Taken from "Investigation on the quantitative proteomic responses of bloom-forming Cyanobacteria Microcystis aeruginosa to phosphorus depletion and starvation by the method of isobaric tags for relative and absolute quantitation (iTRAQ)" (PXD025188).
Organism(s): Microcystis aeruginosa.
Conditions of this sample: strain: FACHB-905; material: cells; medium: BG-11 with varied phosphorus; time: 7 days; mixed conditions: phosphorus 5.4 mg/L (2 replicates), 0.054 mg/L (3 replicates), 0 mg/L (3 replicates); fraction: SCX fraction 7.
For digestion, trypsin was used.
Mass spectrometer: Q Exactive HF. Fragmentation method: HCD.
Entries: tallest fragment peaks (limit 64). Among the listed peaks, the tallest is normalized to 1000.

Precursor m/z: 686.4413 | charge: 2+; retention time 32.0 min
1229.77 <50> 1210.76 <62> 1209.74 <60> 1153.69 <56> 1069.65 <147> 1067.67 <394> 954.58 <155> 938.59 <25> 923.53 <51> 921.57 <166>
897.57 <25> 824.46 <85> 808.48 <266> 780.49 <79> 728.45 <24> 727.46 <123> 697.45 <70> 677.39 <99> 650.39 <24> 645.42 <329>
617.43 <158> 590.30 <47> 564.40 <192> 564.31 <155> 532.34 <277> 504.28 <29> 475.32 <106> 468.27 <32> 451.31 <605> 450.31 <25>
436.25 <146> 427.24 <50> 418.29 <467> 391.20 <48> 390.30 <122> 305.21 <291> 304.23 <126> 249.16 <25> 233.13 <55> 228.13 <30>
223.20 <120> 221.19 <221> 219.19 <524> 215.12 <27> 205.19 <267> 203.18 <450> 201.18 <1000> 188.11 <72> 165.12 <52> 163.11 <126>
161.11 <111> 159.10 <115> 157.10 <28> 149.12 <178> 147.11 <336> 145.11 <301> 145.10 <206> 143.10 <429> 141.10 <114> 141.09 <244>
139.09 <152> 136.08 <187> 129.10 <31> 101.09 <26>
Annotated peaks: 451.31 [y1 +K[iTRAQ8plex]] | 564.40 [y2 +L] | 727.46 [y3 +Y] | 897.57 [y5 +GL] | 954.58 [y6 +G] | 418.29 [b1 +[iTRAQ8plex]-L] | 475.32 [b2 +G] | 532.34 [b3 +G] | 645.42 [b4 +L] | 808.48 [b5 +Y] | 921.57 [b6 +L] | 390.30 [a1] | 617.43 [a4] | 780.49 [a5] | 228.13 [int(GGL)] | 391.20 [int(GGLY)] | 136.08 [imm Y] | 305.21 [whole tag]
What it could be: {"[iTRAQ8plex]-LGGLYLK[iTRAQ8plex]": "98%"}
Mods: an iTRAQ 8-plex tag on the N-terminus and an iTRAQ 8-plex tag on K7
Formula: C51[13C]14H110N14[15N]2O15
Theoretical neutral mass: 1370.8747 Da
Precursor mass error: -4.8 ppm
Bond coverage: 6 of 6
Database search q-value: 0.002
Source protein: Probable glycosyl transferase (MAE_33430, B0JM80)
Protein positions: 208-214
Species: Microcystis aeruginosa
Measured neutral mass: 1370.868 Da